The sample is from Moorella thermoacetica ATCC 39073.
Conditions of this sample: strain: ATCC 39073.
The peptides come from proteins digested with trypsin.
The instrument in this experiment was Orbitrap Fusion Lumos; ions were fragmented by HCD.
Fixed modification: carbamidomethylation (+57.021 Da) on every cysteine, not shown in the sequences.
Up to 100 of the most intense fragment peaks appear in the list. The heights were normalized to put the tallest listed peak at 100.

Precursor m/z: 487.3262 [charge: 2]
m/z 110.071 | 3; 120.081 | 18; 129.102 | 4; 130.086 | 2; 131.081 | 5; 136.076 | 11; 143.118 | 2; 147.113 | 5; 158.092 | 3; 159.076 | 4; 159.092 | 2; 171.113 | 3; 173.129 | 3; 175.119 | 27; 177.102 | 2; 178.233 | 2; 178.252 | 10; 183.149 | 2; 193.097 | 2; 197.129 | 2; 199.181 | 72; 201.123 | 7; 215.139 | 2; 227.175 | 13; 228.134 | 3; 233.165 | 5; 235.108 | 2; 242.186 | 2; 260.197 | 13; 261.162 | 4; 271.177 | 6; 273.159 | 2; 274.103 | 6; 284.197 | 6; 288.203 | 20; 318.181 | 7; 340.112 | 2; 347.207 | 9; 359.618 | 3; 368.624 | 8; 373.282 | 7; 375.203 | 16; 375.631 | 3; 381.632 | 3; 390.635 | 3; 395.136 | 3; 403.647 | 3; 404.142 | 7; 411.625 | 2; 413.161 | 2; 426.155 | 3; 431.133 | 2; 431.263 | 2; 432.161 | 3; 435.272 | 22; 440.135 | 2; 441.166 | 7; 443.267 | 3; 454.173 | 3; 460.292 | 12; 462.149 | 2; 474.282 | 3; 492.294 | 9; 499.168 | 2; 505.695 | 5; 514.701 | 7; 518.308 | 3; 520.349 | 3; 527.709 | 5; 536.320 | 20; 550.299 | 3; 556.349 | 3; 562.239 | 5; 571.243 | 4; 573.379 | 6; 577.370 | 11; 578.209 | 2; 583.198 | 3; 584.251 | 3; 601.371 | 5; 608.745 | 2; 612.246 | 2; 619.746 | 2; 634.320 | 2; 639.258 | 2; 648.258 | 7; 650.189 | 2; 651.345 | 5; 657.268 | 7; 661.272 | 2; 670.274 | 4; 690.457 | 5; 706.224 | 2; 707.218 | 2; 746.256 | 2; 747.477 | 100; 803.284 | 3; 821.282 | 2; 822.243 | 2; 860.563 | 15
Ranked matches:
1. LIGLGFILK 99%
Molecular formula: C49H84N10O10
Calculated monoisotopic mass: 972.6372 Da
Error: +0.7 ppm
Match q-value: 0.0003
Assignments:
120.081: immonium F
129.102: y1-H2O
130.086: y1-NH3
143.118: int IG-CO
147.113: y1
171.113: int IG
199.181: a2
227.175: b2
228.134: int GLG
233.165: int FI-CO
242.186: y2-H2O
260.197: y2
261.162: int FI
284.197: b3
318.181: int LGF
373.282: y3
375.203: int GLGF
431.263: int LGFI
520.349: y4
573.379: a6
577.370: y5
601.371: b6
690.457: y6
747.477: y7
860.563: y8